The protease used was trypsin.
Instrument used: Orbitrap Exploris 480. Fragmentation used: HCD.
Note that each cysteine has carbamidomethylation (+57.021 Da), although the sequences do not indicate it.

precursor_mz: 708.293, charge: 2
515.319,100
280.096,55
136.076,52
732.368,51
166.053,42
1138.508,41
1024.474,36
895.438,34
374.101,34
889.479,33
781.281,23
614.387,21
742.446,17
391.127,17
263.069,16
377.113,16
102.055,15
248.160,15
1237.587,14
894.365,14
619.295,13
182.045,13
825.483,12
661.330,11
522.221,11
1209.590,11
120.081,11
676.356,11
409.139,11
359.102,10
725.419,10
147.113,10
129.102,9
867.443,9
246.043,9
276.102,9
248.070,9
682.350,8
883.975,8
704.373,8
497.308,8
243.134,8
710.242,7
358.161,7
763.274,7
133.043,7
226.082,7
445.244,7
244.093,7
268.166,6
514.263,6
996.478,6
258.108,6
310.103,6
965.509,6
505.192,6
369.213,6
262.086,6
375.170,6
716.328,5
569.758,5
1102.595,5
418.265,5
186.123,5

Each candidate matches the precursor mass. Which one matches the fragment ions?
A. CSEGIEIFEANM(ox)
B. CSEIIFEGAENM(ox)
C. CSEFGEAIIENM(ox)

C fits best.

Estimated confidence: 0.99
Fragment assignments:
| m/z | ion |
|---|---|
| 166.053 | y1 +M(ox) |
| 280.096 | y2 +N |
| 409.139 | y3 +E |
| 522.221 | y4 +I |
| 248.070 | b2 +CS |
| 377.113 | b3 +E |
| 710.242 | b6 +FGE |
| 781.281 | b7 +A |
| 894.365 | b8 +I |
| 262.086 | y2-H2O |
| 263.069 | y2-NH3 |
| 391.127 | y3-H2O |
| 505.192 | y4-NH3 |
| 359.102 | b3-H2O |
| 763.274 | b7-H2O |
| 133.043 | a1 |
| 258.108 | int. GEA |
| 102.055 | imm. E |
| 120.081 | imm. F |